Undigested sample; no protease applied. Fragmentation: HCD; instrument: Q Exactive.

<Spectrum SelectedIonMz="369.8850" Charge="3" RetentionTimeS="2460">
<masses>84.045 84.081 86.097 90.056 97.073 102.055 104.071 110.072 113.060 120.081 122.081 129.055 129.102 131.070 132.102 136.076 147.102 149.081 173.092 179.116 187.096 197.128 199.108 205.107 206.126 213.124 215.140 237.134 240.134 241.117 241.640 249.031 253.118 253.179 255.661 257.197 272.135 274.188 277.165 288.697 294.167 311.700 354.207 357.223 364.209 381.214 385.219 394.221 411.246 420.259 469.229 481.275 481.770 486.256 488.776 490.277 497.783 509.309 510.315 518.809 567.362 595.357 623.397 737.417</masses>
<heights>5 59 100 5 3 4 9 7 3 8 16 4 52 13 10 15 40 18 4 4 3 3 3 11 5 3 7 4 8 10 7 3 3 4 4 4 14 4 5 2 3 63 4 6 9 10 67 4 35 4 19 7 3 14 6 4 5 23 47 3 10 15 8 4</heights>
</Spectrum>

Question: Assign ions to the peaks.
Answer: y1 = 90.056, y2 = 253.118, y3 = 381.214, y4 = 509.309, y5++ = 311.700, y6 = 737.417, y8++ = 490.277, b4 = 486.256, y8-H2O++ = 481.275, b2-H2O = 240.134, b2-NH3 = 241.117, b3-NH3 = 354.207, b4-NH3 = 469.229, precursor-NH3+++ = 364.209, internal-KKY = 420.259, Imm-E-H2O = 84.045, Imm-K-NH3 = 84.081, Imm-L/I = 86.097, Imm-E = 102.055, Imm-Y = 136.076

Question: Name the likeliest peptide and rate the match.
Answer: KEIDIKKYA
Reliability: 0.99
Likely interfering peptide: RDIPIVHRV (3+, m/z 368.89): b2 = 272.135, y2 = 274.188, b3 = 385.219, y3 = 411.246, y4 = 510.315, b5 = 595.357, y5 = 623.397